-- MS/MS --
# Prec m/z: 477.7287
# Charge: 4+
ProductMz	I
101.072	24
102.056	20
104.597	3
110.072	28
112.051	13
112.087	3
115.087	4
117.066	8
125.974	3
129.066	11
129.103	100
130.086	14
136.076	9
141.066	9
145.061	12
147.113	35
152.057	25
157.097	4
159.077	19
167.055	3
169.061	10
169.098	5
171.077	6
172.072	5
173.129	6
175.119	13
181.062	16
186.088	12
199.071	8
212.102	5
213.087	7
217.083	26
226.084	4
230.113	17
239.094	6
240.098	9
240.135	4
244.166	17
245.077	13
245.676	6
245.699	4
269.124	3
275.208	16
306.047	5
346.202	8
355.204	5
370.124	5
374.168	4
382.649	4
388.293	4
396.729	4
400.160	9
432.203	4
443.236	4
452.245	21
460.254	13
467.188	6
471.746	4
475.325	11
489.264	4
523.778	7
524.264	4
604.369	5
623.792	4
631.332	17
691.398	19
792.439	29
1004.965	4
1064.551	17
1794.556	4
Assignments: [(101.07, "Imm-Q"), (102.06, "Imm-E"), (129.10, "y1-H2O"), (130.09, "y1-NH3"), (147.11, "y1"), (217.08, "a2"), (245.08, "b2"), (275.21, "y2"), (346.20, "y6++"), (374.17, "int(SGQT)"), (388.29, "y3"), (396.73, "y7++"), (452.25, "y8-NH3++"), (475.33, "y4"), (489.26, "y9++"), (523.78, "y10-H2O++"), (524.26, "y10-NH3++"), (604.37, "y5"), (691.40, "y6"), (792.44, "y7"), (1064.55, "y10")]
Leading candidate: DEKNDNGASGQTSESIKK, high, 99%
Elemental formula: C75H126N24O34; Calculated monoisotopic mass: 1906.8868 Da; Share of listed intensity explained: 48%; Bonds covered: 10 of 17; Species: Homo sapiens

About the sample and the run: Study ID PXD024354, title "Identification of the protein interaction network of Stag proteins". Organism(s): Homo sapiens. Sample conditions: strain: HCT116 RAD21-mAID-mClover OsTIR1; material: chromatin-bound protein immunoprecipitate. The peptides come from proteins digested with trypsin. MS used: Q Exactive. The software merged each recognised isotope cluster into one peak at charge 1.